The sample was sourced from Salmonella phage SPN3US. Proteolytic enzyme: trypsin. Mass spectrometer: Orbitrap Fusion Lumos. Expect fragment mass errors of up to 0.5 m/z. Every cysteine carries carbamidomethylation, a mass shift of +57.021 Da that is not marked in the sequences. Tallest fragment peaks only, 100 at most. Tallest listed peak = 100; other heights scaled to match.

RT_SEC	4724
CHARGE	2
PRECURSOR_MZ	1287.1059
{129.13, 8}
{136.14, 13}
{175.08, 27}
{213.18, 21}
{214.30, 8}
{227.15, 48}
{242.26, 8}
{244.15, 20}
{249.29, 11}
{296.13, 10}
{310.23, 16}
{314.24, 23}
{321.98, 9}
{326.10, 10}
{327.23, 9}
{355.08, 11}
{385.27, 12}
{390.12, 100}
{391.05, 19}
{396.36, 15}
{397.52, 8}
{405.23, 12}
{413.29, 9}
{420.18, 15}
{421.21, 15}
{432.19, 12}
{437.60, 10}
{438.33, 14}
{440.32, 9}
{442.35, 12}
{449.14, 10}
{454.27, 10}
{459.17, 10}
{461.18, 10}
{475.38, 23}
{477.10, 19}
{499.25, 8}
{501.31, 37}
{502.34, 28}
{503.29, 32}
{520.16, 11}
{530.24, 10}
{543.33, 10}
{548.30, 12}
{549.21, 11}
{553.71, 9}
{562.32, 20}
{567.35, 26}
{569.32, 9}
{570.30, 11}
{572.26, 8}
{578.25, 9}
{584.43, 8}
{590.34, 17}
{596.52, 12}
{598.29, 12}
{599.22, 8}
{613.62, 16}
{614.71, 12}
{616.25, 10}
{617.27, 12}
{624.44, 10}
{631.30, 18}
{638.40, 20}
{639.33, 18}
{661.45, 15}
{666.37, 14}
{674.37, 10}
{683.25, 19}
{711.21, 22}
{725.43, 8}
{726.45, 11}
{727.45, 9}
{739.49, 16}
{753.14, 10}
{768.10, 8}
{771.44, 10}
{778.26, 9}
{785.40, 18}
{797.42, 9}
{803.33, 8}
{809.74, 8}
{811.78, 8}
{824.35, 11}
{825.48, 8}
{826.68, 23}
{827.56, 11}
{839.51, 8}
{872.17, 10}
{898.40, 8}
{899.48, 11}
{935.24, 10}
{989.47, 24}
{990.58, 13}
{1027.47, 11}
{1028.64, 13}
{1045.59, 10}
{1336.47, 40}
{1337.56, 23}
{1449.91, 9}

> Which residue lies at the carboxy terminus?
Lysine (K).

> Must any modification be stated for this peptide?
Negative.

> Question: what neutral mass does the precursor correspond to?
2572.197 Da, which is the difference m/z − 1.00728 multiplied by 2.

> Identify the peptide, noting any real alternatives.
  YASPEYIQATLPSYYSTAEQYK (confidence 99%)

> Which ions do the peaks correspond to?
129.13 = y1-H2O, 310.23 = y2, 321.98 = b3, 420.18 = y3-H2O, 421.21 = y3-NH3, 438.33 = y3, 530.24 = b5-H2O, 548.30 = b5, 567.35 = y4, 638.40 = y5, 683.25 = a6, 711.21 = b6, 725.43 = y12 2+, 739.49 = y6, 811.78 = y14 2+, 824.35 = b7, 989.47 = y8, 990.58 = y8 isotope, 1336.47 = y11, 1337.56 = y11 isotope, 1449.91 = y12

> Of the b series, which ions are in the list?
b3, b5, b6 and b7.

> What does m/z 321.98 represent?
Peak m/z 321.98 -> b3: the first 3 residues (YAS), charge 1+.